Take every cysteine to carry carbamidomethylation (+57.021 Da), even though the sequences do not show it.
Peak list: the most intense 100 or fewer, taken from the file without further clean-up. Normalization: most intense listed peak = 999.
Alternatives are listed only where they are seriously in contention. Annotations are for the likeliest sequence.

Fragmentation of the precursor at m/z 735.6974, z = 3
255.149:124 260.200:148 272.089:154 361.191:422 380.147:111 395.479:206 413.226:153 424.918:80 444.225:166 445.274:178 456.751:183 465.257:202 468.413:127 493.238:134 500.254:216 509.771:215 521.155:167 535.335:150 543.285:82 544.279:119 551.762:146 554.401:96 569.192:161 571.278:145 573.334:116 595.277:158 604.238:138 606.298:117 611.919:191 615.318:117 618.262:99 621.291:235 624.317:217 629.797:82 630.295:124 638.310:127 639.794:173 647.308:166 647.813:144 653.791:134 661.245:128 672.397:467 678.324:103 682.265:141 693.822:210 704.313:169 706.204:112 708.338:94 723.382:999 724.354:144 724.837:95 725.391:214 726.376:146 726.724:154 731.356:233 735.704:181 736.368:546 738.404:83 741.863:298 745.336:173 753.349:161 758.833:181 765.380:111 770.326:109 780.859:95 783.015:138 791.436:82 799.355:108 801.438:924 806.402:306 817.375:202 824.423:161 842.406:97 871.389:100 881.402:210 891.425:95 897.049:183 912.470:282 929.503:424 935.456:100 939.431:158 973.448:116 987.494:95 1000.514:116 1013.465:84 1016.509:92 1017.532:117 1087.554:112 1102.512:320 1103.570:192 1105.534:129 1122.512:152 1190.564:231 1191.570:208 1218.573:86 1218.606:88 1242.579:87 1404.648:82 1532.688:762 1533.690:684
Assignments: 260.200 -> y2, 445.274 -> y4, 573.334 -> y5, 672.397 -> y6, 801.438 -> y7, 929.503 -> y8, 465.257 -> y8++, 1103.570 -> y10, 1218.606 -> y11, 741.863 -> y13++, 624.317 -> b6, 723.382 -> b7, 824.423 -> b8, 987.494 -> b9, 1102.512 -> b10, 551.762 -> b10++, 595.277 -> b11++, 1404.648 -> b13, 973.448 -> b18++, 912.470 -> y8-NH3, 456.751 -> y8-NH3++, 500.254 -> y9-NH3++, 543.285 -> y10-H2O++, 255.149 -> b3-H2O, 606.298 -> b6-H2O, 806.402 -> b8-H2O, 629.797 -> b12-H2O++, 630.295 -> b12-NH3++, 693.822 -> b13-H2O++, 758.833 -> b14-NH3++, 380.147 -> internal-TYD
First choice: SKGFGFVTYDSSQEVQNAIK
Estimated probability: 99%
Mods: none | Formula: C98H149N25O33 | Error: -2.1 ppm | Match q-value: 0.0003 | Stretches of unproven order: S1-F6, N17-A18, I19-K20

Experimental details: Organism(s): Arabidopsis thaliana. Conditions of this sample: material: flower buds; genotype: pPCNA1-PCNA1-TagRFP expressing; treatment: pull-down with RFP-Trap; extract: formaldehyde cross-linked RFP-Trap immunoprecipitate. Enzymatic digestion was performed using trypsin. Acquisition instrument: timsTOF Pro 2.